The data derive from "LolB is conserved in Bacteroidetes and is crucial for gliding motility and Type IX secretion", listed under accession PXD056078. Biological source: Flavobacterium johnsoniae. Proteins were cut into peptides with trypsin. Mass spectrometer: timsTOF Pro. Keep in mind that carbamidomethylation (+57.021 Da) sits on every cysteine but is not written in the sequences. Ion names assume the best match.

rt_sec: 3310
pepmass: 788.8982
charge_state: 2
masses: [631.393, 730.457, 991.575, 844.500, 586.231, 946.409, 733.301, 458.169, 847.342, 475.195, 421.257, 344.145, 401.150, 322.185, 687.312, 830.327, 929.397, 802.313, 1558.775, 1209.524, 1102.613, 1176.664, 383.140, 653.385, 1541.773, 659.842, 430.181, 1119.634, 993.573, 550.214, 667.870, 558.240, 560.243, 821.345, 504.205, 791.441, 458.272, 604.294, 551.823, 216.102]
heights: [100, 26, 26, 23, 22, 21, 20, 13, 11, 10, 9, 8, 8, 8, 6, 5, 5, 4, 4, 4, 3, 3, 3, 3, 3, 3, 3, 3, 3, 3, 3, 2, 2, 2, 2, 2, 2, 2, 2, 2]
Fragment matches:
322.185	y(2) +FR
421.257	y(3) +V
631.393	y(5) +PI
730.457	y(6) +V
844.500	y(7) +N
991.575	y(8) +F
1119.634	y(9) +Q
1176.664	y(10) +G
667.870	y(12)^2 +TG
401.150	b(4)
458.169	b(5) +G
586.231	b(6) +Q
733.301	b(7) +F
847.342	b(8) +N
946.409	b(9) +V
1102.613	y(9)-NH3
383.140	b(4)-H2O
830.327	b(8)-NH3
929.397	b(9)-NH3
ID: [Gln->pyro-Glu]-QMTGGQFNVPIVFR
Confidence in the match: 99%
Modifications: cyclisation to pyroglutamate on the N-terminus; Precursor error: -3.1 ppm; Backbone bonds with an ion: 9 of 13; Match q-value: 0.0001; Measured neutral mass: 1575.782 Da; Order not fixed by the main ion series: Q1-M2, T3-G4, P10-I11, F13-R14